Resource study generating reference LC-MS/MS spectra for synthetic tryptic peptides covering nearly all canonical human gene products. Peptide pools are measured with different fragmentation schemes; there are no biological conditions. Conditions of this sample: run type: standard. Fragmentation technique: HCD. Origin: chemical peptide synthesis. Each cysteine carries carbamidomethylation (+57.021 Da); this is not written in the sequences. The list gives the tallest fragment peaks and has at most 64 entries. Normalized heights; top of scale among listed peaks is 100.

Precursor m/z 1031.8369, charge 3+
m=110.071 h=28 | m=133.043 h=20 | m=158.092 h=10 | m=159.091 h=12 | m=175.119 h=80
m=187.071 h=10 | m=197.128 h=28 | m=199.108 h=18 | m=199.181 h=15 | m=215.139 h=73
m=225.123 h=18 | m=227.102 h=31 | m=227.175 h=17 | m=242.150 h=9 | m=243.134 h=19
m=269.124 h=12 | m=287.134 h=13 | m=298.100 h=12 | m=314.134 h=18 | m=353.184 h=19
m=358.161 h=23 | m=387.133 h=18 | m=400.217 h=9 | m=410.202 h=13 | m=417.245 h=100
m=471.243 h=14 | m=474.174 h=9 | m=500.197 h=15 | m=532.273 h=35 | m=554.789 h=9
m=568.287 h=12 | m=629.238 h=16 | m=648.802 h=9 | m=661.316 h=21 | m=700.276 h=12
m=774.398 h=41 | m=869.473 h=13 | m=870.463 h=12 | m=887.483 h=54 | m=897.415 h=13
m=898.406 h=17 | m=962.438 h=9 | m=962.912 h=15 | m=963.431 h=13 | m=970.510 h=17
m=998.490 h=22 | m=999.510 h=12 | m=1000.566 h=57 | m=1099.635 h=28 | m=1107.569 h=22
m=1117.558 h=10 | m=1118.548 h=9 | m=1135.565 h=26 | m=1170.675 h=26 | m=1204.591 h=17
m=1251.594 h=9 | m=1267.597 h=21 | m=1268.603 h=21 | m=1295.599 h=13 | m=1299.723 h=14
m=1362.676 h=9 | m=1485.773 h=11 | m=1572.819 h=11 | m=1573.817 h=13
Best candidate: ELQGWVREHCPESGEEAVILLEDLER (confidence 99%)
Chemical formula: C133H209N37O46S; Theoretical neutral mass: 3092.4873 Da; Precursor mass error: +0.5 ppm; Intensity explained: 81%; Measured neutral mass: 3092.489 Da; Order taken from the database: E1-L2, Q3-H9, P11-E12, G14-E15, L24-E25
Assigned peaks: 417.25 = y3 | 175.12 = y1 | 215.14 = a2 | 1000.57 = y8 | 887.48 = y7 | 774.40 = y6 | 532.27 = y4 | 227.10 = int PE | 110.07 = imm. H | 1099.64 = y9 | 1135.57 = b9 | 1170.68 = y10 | 358.16 = int LED | 1107.57 = a9 | 661.32 = y5 | 1268.60 = a10 iso1 | 1267.60 = a10 | 133.04 = imm. C(cam) | 243.13 = b2 | 353.18 = b3-H2O | 314.13 = int PES | 225.12 = b2-H2O | 199.11 = int PE-CO | 387.13 = int CPE | 227.18 = int IL | 629.24 = int PESGEE | 500.20 = int PESGE | 199.18 = int IL-CO | 1299.72 = y11 | 471.24 = int LLED | 287.13 = y2-NH3 | 1573.82 = y14 iso1 | 410.20 = b4-H2O | 1295.60 = b10 | 159.09 = imm. W | 568.29 = b9²⁺ | 870.46 = y7-NH3 | 1572.82 = y14 | 1485.77 = y13 | 158.09 = y1-NH3 | 187.07 = int GE | 1117.56 = b9-H2O | 1118.55 = b9-NH3 | 242.15 = int LQ | 400.22 = y3-NH3